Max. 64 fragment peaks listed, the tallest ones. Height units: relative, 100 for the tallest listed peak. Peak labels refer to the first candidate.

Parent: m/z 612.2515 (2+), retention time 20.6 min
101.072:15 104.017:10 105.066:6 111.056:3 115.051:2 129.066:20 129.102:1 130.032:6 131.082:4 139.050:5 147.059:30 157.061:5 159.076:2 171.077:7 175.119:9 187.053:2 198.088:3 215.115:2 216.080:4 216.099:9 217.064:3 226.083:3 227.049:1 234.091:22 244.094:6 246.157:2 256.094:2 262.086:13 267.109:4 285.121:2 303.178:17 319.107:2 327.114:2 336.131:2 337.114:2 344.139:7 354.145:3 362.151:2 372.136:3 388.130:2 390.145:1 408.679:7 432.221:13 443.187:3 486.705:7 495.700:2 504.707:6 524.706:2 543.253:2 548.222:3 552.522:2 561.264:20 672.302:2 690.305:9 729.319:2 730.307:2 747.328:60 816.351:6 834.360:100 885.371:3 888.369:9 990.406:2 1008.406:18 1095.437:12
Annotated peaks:
| m/z | ion |
|---|---|
| 834.360 | y8 |
| 747.328 | y7 |
| 234.091 | int. SC(pam)-CO |
| 561.264 | y5 |
| 129.066 | b2 |
| 1008.406 | y9 |
| 303.178 | y3 |
| 101.072 | a2 |
| 262.086 | int. SC(pam) |
| 432.221 | y4 |
| 1095.437 | y10 |
| 216.099 | b3 |
| 175.119 | y1 |
| 690.305 | y6 |
| 408.679 | y8-H2O++ |
| 504.707 | y9++ |
| 816.351 | y8-H2O |
| 131.082 | int. AS-CO |
| 372.136 | b4-H2O |
| 111.056 | b2-H2O |
| 548.222 | y10++ |
| 198.088 | b3-H2O |
| 362.151 | a4 |
| 319.107 | int. C(pam)SG |
| 495.700 | y9-H2O++ |
| 159.076 | int. AS |
| 246.157 | y2 |
| 729.319 | y7-H2O |
| 543.253 | y5-H2O |
| 672.302 | y6-H2O |
| 730.307 | y7-NH3 |
| 390.145 | b4 |
Suggested sequence: GASC(pam)SGEEEGAR (0.90)
Calculated monoisotopic mass: 1222.4884 Da
Precursor mass error: +0.0 ppm
Share of listed intensity explained: 72%
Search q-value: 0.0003
Organism: Mus musculus
Precursor neutral mass: 1222.488 Da
Stretches of unproven order: G1-A2

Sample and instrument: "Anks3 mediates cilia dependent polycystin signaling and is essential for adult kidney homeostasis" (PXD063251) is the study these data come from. Sample species: Mus musculus. Conditions of this sample: strain: Pkd1 flox/flox; Pax8rtTA; TetOCre; material: primary kidney cell culture; extract: anti-Anks3 immunoprecipitate, 75 kDa gel band. Proteins were cut into peptides with trypsin. Mass spectrometer used: Q Exactive Plus.